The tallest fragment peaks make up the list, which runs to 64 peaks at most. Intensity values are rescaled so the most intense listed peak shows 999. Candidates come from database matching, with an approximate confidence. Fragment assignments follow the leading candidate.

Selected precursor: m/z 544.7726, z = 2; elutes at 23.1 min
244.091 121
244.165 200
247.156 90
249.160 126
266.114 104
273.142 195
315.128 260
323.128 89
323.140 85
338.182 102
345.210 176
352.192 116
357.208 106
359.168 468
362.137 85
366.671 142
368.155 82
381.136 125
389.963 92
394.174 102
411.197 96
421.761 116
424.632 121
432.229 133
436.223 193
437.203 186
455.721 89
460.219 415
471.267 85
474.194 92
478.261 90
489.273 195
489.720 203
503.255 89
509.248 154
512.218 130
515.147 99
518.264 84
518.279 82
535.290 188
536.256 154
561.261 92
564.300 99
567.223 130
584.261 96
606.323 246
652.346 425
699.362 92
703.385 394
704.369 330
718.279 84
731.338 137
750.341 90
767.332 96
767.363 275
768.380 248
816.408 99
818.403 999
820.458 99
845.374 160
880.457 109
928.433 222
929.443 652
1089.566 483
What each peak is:
ion	m/z
y5	489.27
y6 +Y	652.35
y7 +D	767.36
y8 +I	880.46
b4	437.20
y5-H2O	471.27
y7-NH3	750.34
p-NH3++	536.26
Best hit: [Gln->pyro-Glu]-QPIDYTAAAR (90%)
Mods: cyclisation to pyroglutamate on the N-terminus
Formula: C48H73N13O16
Precursor mass error: +0.8 ppm
Bond coverage: 4 of 9
Protein match: Aminopeptidase (CCNA_02933, A0A0H3CBT6)
Species: Caulobacter vibrioides
Order taken from the database: Q1-P2, T6-R10

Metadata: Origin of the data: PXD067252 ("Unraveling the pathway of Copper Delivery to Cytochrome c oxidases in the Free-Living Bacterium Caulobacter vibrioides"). Sample from Caulobacter vibrioides NA1000. The enzyme used for digestion was trypsin. Spectrometer: timsTOF Pro.